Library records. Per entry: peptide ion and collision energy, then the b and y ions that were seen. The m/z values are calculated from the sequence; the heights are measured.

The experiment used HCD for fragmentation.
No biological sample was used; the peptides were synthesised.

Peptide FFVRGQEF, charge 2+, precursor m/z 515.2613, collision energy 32
• 166.086 36% = y1
• 295.144 14% = b2
• 432.722 2% = b7^2
• 550.314 7% = b4
• 607.335 3% = b5
• 636.310 15% = y5
• 735.394 100% = b6
• 864.436 34% = b7
• 882.447 35% = y7

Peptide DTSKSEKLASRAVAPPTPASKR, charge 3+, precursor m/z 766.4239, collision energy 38
• 175.119 85% = y1
• 217.082 17% = b2
• 279.672 5% = y5^2
• 303.214 3% = y2
• 304.114 1% = b3
• 378.722 4% = y7^2
• 390.246 2% = y3
• 427.248 31% = y8^2
• 432.209 4% = b4
• 461.283 2% = y4
• 519.241 5% = b5
• 524.269 2% = b10^2
• 558.336 21% = y5
• 602.320 5% = b11^2
• 625.870 2% = y12^2
• 637.839 5% = b12^2
• 648.284 2% = b6
• 659.383 7% = y6
• 669.386 13% = y13^2
• 687.373 8% = b13^2
• 704.905 24% = y14^2
• 722.891 7% = b14^2
• 756.436 33% = y7
• 761.447 35% = y15^2
• 771.418 2% = b15^2
• 825.494 39% = y16^2
• 853.489 44% = y8
• 889.463 4% = b8
• 890.015 30% = y17^2
• 924.526 29% = y9
• 933.531 100% = y18^2
• 997.579 11% = y19^2
• 1023.595 8% = y10
• 1041.095 18% = y20^2
• 1094.632 10% = y11

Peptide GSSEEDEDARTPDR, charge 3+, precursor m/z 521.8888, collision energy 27
• 145.061 10% = b2
• 175.119 6% = y1
• 358.196 36% = y6^2
• 361.135 2% = b4
• 387.199 2% = y3
• 415.709 4% = y7^2
• 480.231 12% = y8^2
• 488.246 2% = y4
• 537.744 32% = y9^2
• 602.265 100% = y10^2
• 666.787 55% = y11^2
• 710.303 88% = y12^2

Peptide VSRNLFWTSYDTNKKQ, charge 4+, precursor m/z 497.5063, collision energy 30
• 147.076 35% = y1
• 187.108 2% = b2
• 275.171 16% = y2
• 285.672 8% = b5^2
• 309.682 11% = y5^2
• 343.209 5% = b3
• 359.206 4% = b6^2
• 362.180 2% = y9^3
• 367.196 7% = y6^2
• 403.266 7% = y3
• 424.207 1% = y10^3
• 448.727 29% = y7^2
• 452.245 12% = b7^2
• 457.252 23% = b4
• 492.243 56% = y8^2
• 502.769 2% = b8^2
• 517.309 8% = y4
• 542.767 100% = y9^2
• 570.336 80% = b5
• 614.316 20% = b15^3
• 618.357 36% = y5
• 629.983 16% = y15^3
• 635.807 63% = y10^2
• 709.341 8% = y11^2
• 717.404 81% = b6
• 733.384 31% = y6
• 896.447 18% = y7
• 903.484 5% = b7
• 983.479 24% = y8
• 1084.527 11% = y9

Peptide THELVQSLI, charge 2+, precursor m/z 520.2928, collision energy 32
• 132.102 41% = y1
• 239.114 30% = b2
• 245.186 22% = y2
• 290.658 4% = b5^2
• 354.687 11% = b6^2
• 368.156 43% = b3
• 398.203 10% = b7^2
• 481.241 70% = b4
• 580.309 100% = b5
• 708.367 37% = b6
• 795.400 59% = b7
• 908.484 8% = b8

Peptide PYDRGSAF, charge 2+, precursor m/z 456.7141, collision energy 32
• 166.086 26% = y1
• 237.123 4% = y2
• 261.123 2% = b2
• 338.656 7% = b6^2
• 374.175 4% = b7^2
• 376.150 2% = b3
• 532.251 2% = b4
• 537.278 13% = y5
• 589.273 1% = b5
• 652.305 43% = y6
• 676.305 11% = b6
• 747.342 16% = b7
• 815.368 100% = y7

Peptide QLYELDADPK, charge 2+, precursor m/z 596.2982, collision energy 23
• 242.150 25% = b2
• 244.166 100% = y2
• 359.193 8% = y3
• 405.213 5% = b3
• 430.230 12% = y4
• 475.727 25% = y8^2
• 534.256 5% = b4
• 545.257 45% = y5
• 647.340 2% = b5
• 658.341 45% = y6
• 787.383 35% = y7
• 948.431 18% = b8
• 950.447 58% = y8
• 1063.531 2% = y9

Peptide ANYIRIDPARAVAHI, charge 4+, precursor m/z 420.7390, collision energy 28
• 132.102 19% = y1
• 186.087 12% = b2
• 269.161 6% = y2
• 278.836 2% = y8^3
• 340.198 5% = y3
• 349.151 1% = b3
• 406.907 14% = y11^3
• 417.751 100% = y8^2
• 444.602 19% = y12^3
• 475.264 3% = y9^2
• 498.956 54% = y13^3
• 510.303 2% = y5
• 531.806 3% = y10^2
• 536.970 44% = y14^3
• 666.405 1% = y6
• 670.875 14% = b12^2
• 706.394 2% = b13^2

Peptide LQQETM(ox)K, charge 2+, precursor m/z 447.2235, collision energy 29
• 147.113 20% = y1
• 242.150 80% = b2
• 294.148 20% = y2
• 370.208 3% = b3
• 390.681 14% = y6^2
• 395.196 41% = y3
• 524.238 28% = y4
• 652.297 100% = y5
• 780.356 28% = y6

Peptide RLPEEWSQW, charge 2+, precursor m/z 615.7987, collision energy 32
• 205.097 55% = y1
• 270.192 22% = b2
• 333.156 8% = y2
• 367.245 4% = b3
• 496.288 23% = b4
• 625.330 100% = b5
• 811.410 56% = b6
• 898.442 49% = b7
• 1026.500 71% = b8